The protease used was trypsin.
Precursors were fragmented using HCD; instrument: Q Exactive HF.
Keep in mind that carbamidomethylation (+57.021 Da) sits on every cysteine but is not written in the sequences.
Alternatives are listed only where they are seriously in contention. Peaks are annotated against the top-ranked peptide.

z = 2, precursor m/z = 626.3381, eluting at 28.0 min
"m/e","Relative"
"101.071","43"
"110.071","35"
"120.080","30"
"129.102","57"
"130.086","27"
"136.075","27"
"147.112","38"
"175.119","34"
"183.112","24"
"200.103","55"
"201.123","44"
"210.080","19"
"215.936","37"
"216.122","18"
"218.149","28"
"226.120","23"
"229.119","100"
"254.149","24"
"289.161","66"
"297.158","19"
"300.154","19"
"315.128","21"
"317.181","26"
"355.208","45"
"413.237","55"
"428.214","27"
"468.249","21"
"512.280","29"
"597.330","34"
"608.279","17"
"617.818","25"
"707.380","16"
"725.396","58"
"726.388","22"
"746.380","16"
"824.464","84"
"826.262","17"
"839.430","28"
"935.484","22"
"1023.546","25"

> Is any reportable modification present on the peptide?
No, none.

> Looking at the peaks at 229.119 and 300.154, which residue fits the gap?
The interval measures 71.035 and matches alanine (A), residue mass 71.037.

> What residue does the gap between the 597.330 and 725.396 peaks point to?
The two peaks differ by 128.066; this matches glutamine (Q), residue mass 128.059.

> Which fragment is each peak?
147.11 y1+ +K, 218.15 y2+ +A, 355.21 y3+ +H, 597.33 y5+ +EL, 725.40 y6+ +Q, 824.46 y7+ +V, 1023.55 y9+ +AQ, 512.28 y9++, 229.12 b2+ +LD, 300.15 b3+ +A, 428.21 b4+ +Q, 129.10 y1-H2O+, 130.09 y1-NH3+, 707.38 y6-H2O+, 935.48 y8-NH3+, 468.25 y8-NH3++, 201.12 a2+, 617.82 p-NH3++, 200.10 int(AQ), 315.13 int(DAQ), 101.07 Q immonium, 110.07 H immonium

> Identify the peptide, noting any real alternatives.
1. LDAQVQELHAK, probability 0.99